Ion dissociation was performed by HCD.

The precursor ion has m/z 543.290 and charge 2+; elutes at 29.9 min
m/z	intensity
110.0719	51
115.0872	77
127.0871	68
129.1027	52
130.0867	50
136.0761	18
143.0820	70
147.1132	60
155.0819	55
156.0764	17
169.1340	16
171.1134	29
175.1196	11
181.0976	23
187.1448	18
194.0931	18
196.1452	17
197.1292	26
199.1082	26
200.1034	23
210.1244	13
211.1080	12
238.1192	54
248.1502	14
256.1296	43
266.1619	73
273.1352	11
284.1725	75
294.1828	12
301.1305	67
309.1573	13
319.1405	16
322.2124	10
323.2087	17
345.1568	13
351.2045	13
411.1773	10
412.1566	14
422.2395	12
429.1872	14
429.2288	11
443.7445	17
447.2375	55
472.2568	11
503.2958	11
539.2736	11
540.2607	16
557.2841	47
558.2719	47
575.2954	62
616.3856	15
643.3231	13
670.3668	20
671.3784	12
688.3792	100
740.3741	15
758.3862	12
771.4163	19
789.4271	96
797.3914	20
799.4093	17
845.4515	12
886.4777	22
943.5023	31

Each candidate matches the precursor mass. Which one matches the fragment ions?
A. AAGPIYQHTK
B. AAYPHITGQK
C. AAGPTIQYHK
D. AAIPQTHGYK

AAGPTIQYHK, candidate C. Matched ions (b and y): 8 for A, 5 for B, 12 for C and 4 for D.

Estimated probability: 99%
Assignments: imm H (110.0719), a2 (115.0872), int(GP-CO) (127.0871), y1-H2O (129.1027), y1-NH3 (130.0867), imm Y (136.0761), b2 (143.0820), y1 (147.1132), int(GP) (155.0819), int(PT-CO) (171.1134), int(PT-H2O) (181.0976), int(PT) (199.1082), b3 (200.1034), int(GPT-H2O) (238.1192), int(GPT) (256.1296), y2-H2O (266.1619), int(YH-CO) (273.1352), y2 (284.1725), int(YH) (301.1305), int(QYH) (429.1872), y3-H2O (429.2288), y7++ (443.7445), y3 (447.2375), y8++ (472.2568), y4-H2O (557.2841), y4-NH3 (558.2719), y4 (575.2954), y5 (688.3792), int(PTIQYH) (740.3741), y6-H2O (771.4163), y6 (789.4271), y7 (886.4777), y8 (943.5023)